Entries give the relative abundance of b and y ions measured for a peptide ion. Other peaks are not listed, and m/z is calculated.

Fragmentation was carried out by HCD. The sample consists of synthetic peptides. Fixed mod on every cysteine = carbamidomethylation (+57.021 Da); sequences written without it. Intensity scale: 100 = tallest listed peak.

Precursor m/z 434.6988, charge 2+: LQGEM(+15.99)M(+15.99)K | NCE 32
147.113 4 y1
242.150 41 b2
285.617 1 y4++
294.148 11 y2
299.171 3 b3
314.127 1 y5++
378.157 12 y6++
428.214 1 b4
441.184 12 y3
570.226 4 y4
575.249 1 b5
627.248 100 y5
722.285 1 b6
755.306 13 y6

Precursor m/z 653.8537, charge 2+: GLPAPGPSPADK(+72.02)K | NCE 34
147.113 11 y1
171.113 8 b2
268.166 30 b3
339.203 4 b4
347.229 21 y2
407.719 16 y7++
462.256 11 y3
484.756 100 y9++
520.275 7 y10++
568.801 12 y11++
630.346 26 y5
814.430 26 y7
871.452 23 y8
968.505 95 y9
1039.542 7 y10
1136.595 6 y11

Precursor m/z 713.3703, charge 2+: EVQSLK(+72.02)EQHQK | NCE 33
147.113 19 y1
229.118 20 b2
275.171 23 y2
357.177 17 b3
412.230 44 y3
435.227 10 y6++
444.209 7 b4
491.769 5 y7++
535.285 6 y8++
540.289 27 y4
599.315 14 y9++
648.849 7 y10++
669.331 47 y5
869.448 97 y6
982.532 40 y7
1069.564 100 y8
1197.622 24 y9

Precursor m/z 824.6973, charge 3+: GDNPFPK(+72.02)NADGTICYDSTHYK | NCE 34
147.113 34 y1
173.056 28 b2
287.099 68 b3
310.176 40 y2
384.151 37 b4
447.235 48 y3
457.206 9 y7++
548.283 19 y4
635.315 65 y5
750.342 61 y6
822.852 7 y14++
828.389 8 b7
913.405 100 y7
1344.589 11 y11

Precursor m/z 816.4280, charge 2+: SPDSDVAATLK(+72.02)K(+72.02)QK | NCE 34
147.113 29 y1
185.092 21 b2
275.171 12 y2
300.119 37 b3
387.151 10 b4
475.287 42 y3
502.178 51 b5
601.246 15 b6
672.284 7 b7
675.404 35 y4
788.488 22 y5
889.535 43 y6
960.572 56 y7
1031.609 100 y8
1130.678 27 y9
1245.705 14 y10
1332.737 17 y11
1447.764 14 y12

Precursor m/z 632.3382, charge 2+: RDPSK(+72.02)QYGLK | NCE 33
147.113 59 y1
260.197 23 y2
272.135 76 b2
317.218 35 y3
328.672 9 b5++
369.188 1 b3
392.701 16 b6++
456.220 9 b4
474.233 10 b7++
480.282 29 y4
496.774 4 y8++
502.743 15 b8++
554.288 1 y9++
559.285 2 b9++
608.340 6 y5
656.336 33 b5
784.395 65 b6
808.456 5 y6
895.488 3 y7
947.458 27 b7
992.541 55 y8
1004.480 100 b8
1107.568 5 y9
1117.564 59 b9

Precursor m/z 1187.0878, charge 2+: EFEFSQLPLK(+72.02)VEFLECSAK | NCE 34
147.113 11 y1
218.150 10 y2
277.118 100 b2
305.182 14 y3
406.161 56 b3
553.229 8 b4
640.261 5 b5
768.320 7 b6
881.404 7 b7

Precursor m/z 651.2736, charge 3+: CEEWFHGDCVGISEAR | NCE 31
175.119 28 y1
188.103 2 y3++
231.619 1 y4++
246.156 42 y2
290.081 34 b2
366.206 1 y7++
375.199 4 y3
419.123 21 b3
446.221 4 y8++
462.231 53 y4
473.679 2 b7++
531.193 3 b8++
575.315 26 y5
600.775 34 y11++
605.202 1 b4
611.208 11 b9++
632.336 100 y6
660.742 1 b10++
674.309 10 y12++
689.253 1 b11++
731.405 14 y7
745.795 1 b12++
752.271 3 b5
767.349 10 y13++
789.311 1 b13++
831.870 32 y14++
889.330 1 b6
891.435 18 y8
896.391 8 y15++
1006.462 6 y9
1061.378 11 b8
1063.484 30 y10
1200.543 9 y11
1221.409 7 b9
1320.477 1 b10
1347.611 2 y12
1377.499 1 b11
1490.583 1 b12

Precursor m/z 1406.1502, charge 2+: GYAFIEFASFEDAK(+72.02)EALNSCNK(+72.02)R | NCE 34
175.119 36 y1
221.092 43 b2
292.129 100 b3
375.235 14 y2
439.198 32 b4
489.278 18 y3
552.282 11 b5
681.324 14 b6
828.393 6 b7
899.430 6 b8